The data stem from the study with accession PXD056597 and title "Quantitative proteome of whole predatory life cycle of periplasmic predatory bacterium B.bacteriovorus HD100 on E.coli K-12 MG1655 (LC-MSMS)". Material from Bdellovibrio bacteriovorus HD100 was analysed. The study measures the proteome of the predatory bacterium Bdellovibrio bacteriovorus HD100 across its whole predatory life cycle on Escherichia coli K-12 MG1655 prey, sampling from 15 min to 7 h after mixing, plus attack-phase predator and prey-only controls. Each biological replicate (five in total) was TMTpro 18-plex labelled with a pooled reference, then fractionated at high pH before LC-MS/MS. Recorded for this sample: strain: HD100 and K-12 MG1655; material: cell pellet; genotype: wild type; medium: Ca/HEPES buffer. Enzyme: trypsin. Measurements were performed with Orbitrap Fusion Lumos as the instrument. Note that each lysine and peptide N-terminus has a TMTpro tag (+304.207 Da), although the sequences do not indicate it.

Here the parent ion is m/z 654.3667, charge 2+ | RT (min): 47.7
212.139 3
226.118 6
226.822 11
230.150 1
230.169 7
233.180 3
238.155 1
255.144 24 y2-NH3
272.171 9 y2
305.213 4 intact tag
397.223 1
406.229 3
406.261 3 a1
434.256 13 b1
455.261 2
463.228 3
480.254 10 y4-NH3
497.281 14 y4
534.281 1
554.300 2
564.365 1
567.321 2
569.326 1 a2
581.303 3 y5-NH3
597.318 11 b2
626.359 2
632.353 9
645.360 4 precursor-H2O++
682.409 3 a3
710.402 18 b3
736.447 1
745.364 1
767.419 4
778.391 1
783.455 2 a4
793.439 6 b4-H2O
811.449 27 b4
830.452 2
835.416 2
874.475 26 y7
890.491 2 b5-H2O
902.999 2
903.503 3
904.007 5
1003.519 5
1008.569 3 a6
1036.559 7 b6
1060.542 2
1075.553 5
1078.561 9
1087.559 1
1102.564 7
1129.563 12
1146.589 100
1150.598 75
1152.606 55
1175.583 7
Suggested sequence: EYLTPQPR
Confidence: confident, 98%
Theoretical neutral mass: 1306.7206 Da
Precursor error: -1.3 ppm
Share of listed intensity explained: 35%
Backbone bonds with an ion: 5 of 7
Protein match: DNA topoisomerase 1 (topA, Q6MP96)
Protein's organism: Bdellovibrio bacteriovorus
Precursor neutral mass: 1306.719 Da
Order not shown by the fragments: P5-Q6, P7-R8